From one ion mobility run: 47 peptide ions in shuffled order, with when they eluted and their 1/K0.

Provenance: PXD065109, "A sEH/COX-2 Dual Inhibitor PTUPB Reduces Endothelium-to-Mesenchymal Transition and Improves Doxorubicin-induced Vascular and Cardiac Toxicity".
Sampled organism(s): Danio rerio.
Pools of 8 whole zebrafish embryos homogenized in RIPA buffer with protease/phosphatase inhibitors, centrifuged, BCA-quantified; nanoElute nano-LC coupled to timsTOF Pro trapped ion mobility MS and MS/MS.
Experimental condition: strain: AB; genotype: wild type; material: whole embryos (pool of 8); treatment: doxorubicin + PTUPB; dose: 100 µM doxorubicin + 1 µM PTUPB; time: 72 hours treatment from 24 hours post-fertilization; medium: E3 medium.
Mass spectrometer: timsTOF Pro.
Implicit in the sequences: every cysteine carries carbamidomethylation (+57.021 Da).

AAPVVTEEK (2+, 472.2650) RT 21.7 min; 1/K0 = 0.792
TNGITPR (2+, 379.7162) RT 18.9 min; 1/K0 = 0.717
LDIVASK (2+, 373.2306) RT 27.2 min; 1/K0 = 0.704
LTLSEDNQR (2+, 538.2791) RT 24.4 min; 1/K0 = 0.832
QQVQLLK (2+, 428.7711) RT 29.7 min; 1/K0 = 0.780
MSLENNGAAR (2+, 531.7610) RT 23.0 min; 1/K0 = 0.810
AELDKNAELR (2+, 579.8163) RT 23.3 min; 1/K0 = 0.878
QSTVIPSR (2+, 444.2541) RT 23.9 min; 1/K0 = 0.763
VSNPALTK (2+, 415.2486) RT 22.0 min; 1/K0 = 0.720
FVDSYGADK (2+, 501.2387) RT 24.4 min; 1/K0 = 0.796
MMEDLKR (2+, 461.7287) RT 15.5 min; 1/K0 = 0.764
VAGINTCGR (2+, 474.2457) RT 22.6 min; 1/K0 = 0.778
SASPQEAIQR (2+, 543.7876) RT 22.6 min; 1/K0 = 0.818
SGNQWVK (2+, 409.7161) RT 22.8 min; 1/K0 = 0.732
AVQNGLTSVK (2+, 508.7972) RT 25.0 min; 1/K0 = 0.843
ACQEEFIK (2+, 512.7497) RT 27.6 min; 1/K0 = 0.817
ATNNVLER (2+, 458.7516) RT 22.6 min; 1/K0 = 0.784
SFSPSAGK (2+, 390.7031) RT 20.2 min; 1/K0 = 0.698
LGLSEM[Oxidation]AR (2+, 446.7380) RT 25.5 min; 1/K0 = 0.768
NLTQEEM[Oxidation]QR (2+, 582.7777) RT 19.9 min; 1/K0 = 0.854
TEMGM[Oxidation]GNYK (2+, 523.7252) RT 19.8 min; 1/K0 = 0.805
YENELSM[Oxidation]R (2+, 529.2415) RT 22.4 min; 1/K0 = 0.844
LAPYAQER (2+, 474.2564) RT 23.2 min; 1/K0 = 0.781
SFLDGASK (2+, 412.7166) RT 27.9 min; 1/K0 = 0.734
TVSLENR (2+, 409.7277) RT 22.0 min; 1/K0 = 0.740
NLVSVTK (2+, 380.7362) RT 25.6 min; 1/K0 = 0.709
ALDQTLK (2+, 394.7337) RT 23.7 min; 1/K0 = 0.735
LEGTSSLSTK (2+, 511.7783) RT 23.1 min; 1/K0 = 0.815
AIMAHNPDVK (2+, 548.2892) RT 22.9 min; 1/K0 = 0.852
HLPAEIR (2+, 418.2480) RT 24.7 min; 1/K0 = 0.800
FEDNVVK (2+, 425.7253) RT 24.8 min; 1/K0 = 0.788
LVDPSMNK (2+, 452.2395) RT 24.3 min; 1/K0 = 0.765
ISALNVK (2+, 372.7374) RT 27.5 min; 1/K0 = 0.705
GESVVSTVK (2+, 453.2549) RT 23.4 min; 1/K0 = 0.767
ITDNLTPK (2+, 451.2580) RT 25.2 min; 1/K0 = 0.779
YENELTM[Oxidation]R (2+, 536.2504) RT 23.7 min; 1/K0 = 0.843
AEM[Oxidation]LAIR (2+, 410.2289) RT 26.7 min; 1/K0 = 0.729
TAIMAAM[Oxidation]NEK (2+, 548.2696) RT 23.6 min; 1/K0 = 0.841
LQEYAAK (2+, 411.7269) RT 20.0 min; 1/K0 = 0.768
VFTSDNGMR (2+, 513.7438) RT 24.3 min; 1/K0 = 0.805
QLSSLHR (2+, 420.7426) RT 19.9 min; 1/K0 = 0.745
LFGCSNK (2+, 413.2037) RT 23.8 min; 1/K0 = 0.752
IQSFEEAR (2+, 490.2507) RT 25.2 min; 1/K0 = 0.803
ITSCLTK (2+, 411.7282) RT 22.1 min; 1/K0 = 0.733
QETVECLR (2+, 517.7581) RT 24.7 min; 1/K0 = 0.822
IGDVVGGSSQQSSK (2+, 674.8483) RT 22.4 min; 1/K0 = 0.905
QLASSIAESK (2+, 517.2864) RT 24.7 min; 1/K0 = 0.823